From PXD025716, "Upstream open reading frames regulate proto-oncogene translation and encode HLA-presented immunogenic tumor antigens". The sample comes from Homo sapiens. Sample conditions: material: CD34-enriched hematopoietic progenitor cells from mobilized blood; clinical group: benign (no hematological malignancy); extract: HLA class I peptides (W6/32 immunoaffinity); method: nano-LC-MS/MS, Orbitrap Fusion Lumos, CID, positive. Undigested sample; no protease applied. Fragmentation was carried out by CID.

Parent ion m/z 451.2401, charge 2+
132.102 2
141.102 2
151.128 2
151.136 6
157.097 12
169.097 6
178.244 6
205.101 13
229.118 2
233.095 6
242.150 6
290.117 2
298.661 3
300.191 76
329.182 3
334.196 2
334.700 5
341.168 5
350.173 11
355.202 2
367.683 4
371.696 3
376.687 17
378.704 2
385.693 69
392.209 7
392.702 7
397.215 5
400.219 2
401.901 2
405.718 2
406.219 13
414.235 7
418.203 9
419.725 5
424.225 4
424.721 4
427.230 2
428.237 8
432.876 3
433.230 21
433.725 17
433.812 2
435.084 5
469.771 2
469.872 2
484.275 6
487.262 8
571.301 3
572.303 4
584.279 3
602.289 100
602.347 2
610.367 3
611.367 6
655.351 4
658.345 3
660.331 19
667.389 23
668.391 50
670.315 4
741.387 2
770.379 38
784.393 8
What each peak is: y1 +L = 132.102, y3 +PA = 300.191, y5 +PS = 484.275, y7 +SS = 658.345, b4 = 418.203, b6 +PS = 602.289, b7++ +P = 350.173, b8 +A = 770.379, b8++ = 385.693, b6-H2O = 584.279, b7-H2O++ = 341.168, b8-H2O++ = 376.687, internal PA-CO = 141.102, internal PA = 169.097
Putative peptide: SRSSPSPAL (prob. 99%)
Formula: C37H64N12O14; Monoisotopic mass: 900.4665 Da; Matched intensity: 51%; Cleavages seen: 5 of 8; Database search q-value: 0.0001; Source protein: Synergin gamma (SYNRG, Q9UMZ2); Position in protein: 1082-1090; Species: Homo sapiens; Observed mass: 900.466 Da